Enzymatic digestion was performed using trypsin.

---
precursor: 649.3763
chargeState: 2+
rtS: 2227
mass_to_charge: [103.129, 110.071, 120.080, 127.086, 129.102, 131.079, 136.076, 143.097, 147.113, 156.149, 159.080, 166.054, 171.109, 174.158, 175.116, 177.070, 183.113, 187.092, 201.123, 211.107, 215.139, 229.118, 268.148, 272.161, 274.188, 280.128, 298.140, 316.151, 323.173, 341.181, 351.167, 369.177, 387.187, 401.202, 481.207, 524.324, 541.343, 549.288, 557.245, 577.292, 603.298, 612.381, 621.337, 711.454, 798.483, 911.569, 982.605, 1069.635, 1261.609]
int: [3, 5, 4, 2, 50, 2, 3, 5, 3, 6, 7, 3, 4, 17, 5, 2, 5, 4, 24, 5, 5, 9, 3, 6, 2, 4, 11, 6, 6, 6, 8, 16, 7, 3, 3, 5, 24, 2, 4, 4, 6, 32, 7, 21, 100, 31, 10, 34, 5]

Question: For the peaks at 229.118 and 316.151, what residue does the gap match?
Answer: Observed difference: 87.033. Matching residue: serine (S). Residue mass: 87.032.

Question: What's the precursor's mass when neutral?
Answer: Using (m/z − 1.00728) × 2, the mass is 1296.738 Da.

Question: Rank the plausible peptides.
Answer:
1. EVSAISVAPGIVR 99%

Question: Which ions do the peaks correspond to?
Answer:
175.116 y1+
201.123 a2+
211.107 b2-H2O+
229.118 b2+
272.161 int. SAI
274.188 y2+
298.140 b3-H2O+
316.151 b3+
369.177 b4-H2O+
387.187 b4+
524.324 y5-NH3+
541.343 y5+
612.381 y6+
711.454 y7+
798.483 y8+
911.569 y9+
982.605 y10+
1069.635 y11+

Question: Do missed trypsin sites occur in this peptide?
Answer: It has none.